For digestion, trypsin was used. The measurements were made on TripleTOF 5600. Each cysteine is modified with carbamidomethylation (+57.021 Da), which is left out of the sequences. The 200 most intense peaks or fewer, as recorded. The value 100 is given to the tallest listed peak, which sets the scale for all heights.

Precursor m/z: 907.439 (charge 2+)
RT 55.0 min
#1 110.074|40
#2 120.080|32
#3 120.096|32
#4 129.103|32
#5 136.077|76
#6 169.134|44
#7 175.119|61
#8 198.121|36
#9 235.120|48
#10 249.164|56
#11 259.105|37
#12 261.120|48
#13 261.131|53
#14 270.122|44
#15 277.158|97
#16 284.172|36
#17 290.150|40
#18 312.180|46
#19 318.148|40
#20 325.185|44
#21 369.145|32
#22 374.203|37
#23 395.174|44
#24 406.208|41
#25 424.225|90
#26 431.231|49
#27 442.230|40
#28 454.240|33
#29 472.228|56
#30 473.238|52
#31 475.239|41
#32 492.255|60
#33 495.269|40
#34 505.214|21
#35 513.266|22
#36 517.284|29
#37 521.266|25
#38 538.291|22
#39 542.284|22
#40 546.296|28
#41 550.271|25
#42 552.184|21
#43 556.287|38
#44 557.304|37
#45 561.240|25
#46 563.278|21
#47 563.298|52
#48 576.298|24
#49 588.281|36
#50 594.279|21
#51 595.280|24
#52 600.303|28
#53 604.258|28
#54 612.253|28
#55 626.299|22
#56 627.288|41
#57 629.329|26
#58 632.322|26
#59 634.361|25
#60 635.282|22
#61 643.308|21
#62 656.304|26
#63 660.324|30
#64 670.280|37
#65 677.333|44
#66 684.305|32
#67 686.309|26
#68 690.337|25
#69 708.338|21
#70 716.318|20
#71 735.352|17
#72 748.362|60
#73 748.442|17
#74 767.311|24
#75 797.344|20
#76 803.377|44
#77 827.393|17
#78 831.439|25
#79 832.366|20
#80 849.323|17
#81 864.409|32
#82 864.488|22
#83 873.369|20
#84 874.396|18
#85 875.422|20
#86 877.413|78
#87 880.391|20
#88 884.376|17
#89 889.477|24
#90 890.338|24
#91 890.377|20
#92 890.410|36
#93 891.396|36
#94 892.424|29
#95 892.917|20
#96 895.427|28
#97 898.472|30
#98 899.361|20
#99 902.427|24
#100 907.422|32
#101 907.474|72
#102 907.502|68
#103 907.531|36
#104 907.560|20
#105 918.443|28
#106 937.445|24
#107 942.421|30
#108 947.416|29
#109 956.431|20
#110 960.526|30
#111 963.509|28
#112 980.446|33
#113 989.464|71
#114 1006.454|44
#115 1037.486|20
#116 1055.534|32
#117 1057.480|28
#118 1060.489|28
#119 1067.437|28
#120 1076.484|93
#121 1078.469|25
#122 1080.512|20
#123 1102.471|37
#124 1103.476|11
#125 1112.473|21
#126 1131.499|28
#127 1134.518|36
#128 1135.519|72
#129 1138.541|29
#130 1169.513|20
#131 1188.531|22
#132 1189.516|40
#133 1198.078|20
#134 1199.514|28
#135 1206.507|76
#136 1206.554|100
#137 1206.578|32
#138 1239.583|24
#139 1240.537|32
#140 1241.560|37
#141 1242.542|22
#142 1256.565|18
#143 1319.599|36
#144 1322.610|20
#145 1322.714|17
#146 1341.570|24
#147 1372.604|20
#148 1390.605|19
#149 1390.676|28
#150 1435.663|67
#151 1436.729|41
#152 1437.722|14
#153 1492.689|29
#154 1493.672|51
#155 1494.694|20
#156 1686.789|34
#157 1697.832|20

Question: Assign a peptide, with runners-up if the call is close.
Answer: LYFAIAEEEANAPGYR
P(correct): 99%

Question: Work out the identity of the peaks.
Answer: [(120.080, "F immonium"), (136.077, "Y immonium"), (175.119, "y1"), (249.164, "a2"), (277.158, "b2"), (318.148, "PGY internal"), (406.208, "b3-H2O"), (424.225, "b3"), (475.239, "y4-NH3"), (492.255, "y4"), (495.269, "b4"), (563.298, "y5"), (660.324, "y12++"), (677.333, "y6"), (748.362, "y7"), (877.413, "y8"), (1006.454, "y9"), (1135.519, "y10"), (1188.531, "y11-H2O"), (1189.516, "y11-NH3"), (1206.554, "y11"), (1319.599, "y12"), (1322.610, "b12"), (1390.676, "y13")]

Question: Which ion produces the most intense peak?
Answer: The peak at m/z 1206.554 is the ion y11, which here means the last 11 residues (AEEEANAPGYR), charge 1+.